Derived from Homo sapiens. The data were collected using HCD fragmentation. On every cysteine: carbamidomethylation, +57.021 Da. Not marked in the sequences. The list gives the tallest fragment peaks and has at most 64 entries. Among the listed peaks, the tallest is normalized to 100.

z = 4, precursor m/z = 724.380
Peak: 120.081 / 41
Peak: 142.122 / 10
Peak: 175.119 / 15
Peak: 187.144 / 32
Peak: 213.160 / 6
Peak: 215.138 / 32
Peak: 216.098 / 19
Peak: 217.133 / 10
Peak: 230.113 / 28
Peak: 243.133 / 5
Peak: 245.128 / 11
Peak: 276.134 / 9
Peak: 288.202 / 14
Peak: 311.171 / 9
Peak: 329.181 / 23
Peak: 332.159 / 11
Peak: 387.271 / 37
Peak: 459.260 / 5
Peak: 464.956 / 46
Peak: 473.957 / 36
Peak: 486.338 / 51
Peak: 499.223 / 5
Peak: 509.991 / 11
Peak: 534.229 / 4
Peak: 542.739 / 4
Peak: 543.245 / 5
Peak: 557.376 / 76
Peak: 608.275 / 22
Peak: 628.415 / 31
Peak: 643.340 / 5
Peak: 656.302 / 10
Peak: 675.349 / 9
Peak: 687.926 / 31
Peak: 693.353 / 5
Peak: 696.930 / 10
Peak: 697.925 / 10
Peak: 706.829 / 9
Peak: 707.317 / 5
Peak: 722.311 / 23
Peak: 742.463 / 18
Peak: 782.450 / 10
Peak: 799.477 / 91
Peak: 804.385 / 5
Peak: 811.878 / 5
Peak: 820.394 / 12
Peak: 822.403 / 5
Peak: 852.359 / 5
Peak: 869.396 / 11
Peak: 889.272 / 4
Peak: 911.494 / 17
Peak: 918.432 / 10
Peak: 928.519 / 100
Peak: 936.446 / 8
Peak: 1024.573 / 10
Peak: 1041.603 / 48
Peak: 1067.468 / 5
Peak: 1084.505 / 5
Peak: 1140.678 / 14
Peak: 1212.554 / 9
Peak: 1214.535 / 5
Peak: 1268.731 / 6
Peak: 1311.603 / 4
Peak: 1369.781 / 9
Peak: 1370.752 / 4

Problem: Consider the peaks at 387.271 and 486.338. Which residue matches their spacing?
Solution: Delta = 99.067; match: valine (V) (residue mass 99.068).

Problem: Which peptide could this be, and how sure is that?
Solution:
- LTPFSFENFQSQVTQVIEGNAAVVLR [99%]

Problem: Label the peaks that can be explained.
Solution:
- y1, 175.119
- y2, 288.202
- y3, 387.271
- y4, 486.338
- y5, 557.376
- y6, 628.415
- y7, 742.463
- y8, 799.477
- y9, 928.519
- y10, 1041.603
- y11, 1140.678
- y12, 1268.731
- y13, 1369.781
- b2, 215.138
- b4, 459.260
- b6, 693.353
- b7, 822.403
- b8, 936.446
- y8-NH3, 782.450
- y9-NH3, 911.494
- y10-NH3, 1024.573
- b6-H2O, 675.349
- b7-H2O, 804.385
- b8-H2O, 918.432
- a2, 187.144
- VI internal, 213.160
- QS internal, 216.098
- PF-CO internal, 217.133
- TQ internal, 230.113
- IE internal, 243.133
- PF internal, 245.128
- FQ internal, 276.134
- QVT-H2O internal, 311.171
- QVT internal, 329.181
- PFS internal, 332.159
- PFSFEN internal, 722.311
- F immonium, 120.081

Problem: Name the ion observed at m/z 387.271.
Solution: The peak at m/z 387.271 belongs to y3, i.e. the last 3 residues (VLR), charge 1+.

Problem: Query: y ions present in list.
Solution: y1, y2, y3, y4, y5, y6, y7, y8, y9, y10, y11, y12 and y13.

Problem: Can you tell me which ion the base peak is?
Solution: m/z 928.519 is identified as y9, representing the last 9 residues (EGNAAVVLR), charge 1+.

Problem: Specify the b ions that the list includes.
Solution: b2, b4, b6, b7 and b8.